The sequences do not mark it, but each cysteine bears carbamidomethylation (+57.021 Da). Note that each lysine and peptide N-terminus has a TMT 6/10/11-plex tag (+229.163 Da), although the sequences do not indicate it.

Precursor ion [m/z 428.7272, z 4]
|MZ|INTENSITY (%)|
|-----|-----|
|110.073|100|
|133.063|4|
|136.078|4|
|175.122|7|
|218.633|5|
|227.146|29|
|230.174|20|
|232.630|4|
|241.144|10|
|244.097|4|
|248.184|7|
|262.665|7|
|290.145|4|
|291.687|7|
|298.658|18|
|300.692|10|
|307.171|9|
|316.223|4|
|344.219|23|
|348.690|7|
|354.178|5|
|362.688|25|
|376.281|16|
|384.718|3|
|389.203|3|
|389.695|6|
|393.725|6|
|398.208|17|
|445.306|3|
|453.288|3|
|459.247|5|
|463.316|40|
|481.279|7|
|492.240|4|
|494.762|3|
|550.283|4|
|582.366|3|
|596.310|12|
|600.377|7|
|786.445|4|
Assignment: NHDQAMGEHSK (confidence 99%)
Molecular formula: C65[13C]8H116N20[15N]2O23S
Monoisotopic mass: 1710.8513 Da
Intensity explained: 83%
Backbone bonds with an ion: 10 of 10
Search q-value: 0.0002
Neutral mass: 1710.880 Da
Residues whose order the peaks leave open: none
Peaks accounted for:
- 376.28: y1
- 463.32: y2
- 600.38: y3
- 300.69: y3 2+
- 786.45: y5
- 393.73: y5 2+
- 459.25: y6 2+
- 494.76: y7 2+
- 344.22: b1
- 481.28: b2
- 241.14: b2 2+
- 596.31: b3
- 298.66: b3 2+
- 362.69: b4 2+
- 398.21: b5 2+
- 492.24: b7 2+
- 445.31: y2-H2O
- 582.37: y3-H2O
- 291.69: y3-H2O 2+
- 384.72: y5-H2O 2+
- 550.28: y8-NH3 2+
- 232.63: b2-NH3 2+
- 290.15: b3-NH3 2+
- 354.18: b4-NH3 2+
- 389.20: b5-H2O 2+
- 389.70: b5-NH3 2+
- 316.22: a1
- 453.29: a2
- 244.10: int DQ
- 110.07: immonium H
- 230.17: whole tag

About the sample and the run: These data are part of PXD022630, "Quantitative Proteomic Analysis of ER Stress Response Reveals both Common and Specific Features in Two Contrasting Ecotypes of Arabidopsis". The sample was prepared from Arabidopsis thaliana. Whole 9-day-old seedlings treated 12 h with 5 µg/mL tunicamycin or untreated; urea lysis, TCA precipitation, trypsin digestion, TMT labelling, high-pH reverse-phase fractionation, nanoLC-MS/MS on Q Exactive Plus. Sample conditions: material: whole seedlings. Cleavage enzyme: trypsin. Fragmentation: HCD.